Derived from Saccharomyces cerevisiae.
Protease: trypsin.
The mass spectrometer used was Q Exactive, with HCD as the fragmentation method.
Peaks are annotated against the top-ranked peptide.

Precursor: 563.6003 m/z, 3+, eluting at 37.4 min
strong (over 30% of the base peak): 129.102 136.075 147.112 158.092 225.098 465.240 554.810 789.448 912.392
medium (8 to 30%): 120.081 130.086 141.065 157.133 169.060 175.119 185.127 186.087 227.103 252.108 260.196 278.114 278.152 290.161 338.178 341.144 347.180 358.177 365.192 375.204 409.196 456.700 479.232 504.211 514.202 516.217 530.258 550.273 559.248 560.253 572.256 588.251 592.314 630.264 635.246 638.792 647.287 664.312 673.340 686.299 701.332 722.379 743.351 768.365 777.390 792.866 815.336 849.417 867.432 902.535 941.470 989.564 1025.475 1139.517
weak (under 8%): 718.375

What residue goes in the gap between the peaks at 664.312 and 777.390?
The residue matching the gap of 113.078 is leucine or isoleucine (L/I), residue mass 113.084.

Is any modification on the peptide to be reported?
No, none.

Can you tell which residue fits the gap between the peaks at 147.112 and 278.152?
The gap amounts to 131.040; the matching residue is methionine (M) at residue mass 131.040.

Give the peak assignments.
y1 147.112, y2 278.152, y3 409.196, y4 572.256, y5 686.299, y6 815.336, y7 912.392, y7^2 456.700, y8 1025.475, y9 1139.517, y10^2 638.792, b2 186.087, b5 550.273, b6 664.312, b7 777.390, y1-18 129.102, y1-17 130.086, y4-17^2 278.114, y12-18^2 743.351, b2-17 169.060, b6-17 647.287, a2 158.092, PE internal 227.103, HN internal 252.108, PEN internal 341.144, NLH internal 365.192, NLHN internal 479.232, PENY internal 504.211, PENYM internal 635.246, Imm-Y 136.075

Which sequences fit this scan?
NANLHNLPENYMMK
Estimated confidence: very strong

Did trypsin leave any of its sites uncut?
Missed cleavages: none.

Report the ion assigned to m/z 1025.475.
The m/z 1025.475 peak is y8, meaning the last 8 residues (LPENYMMK), charge 1+.

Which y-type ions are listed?
y1, y2, y3, y4, y5, y6, y7, y8, y9 and y10.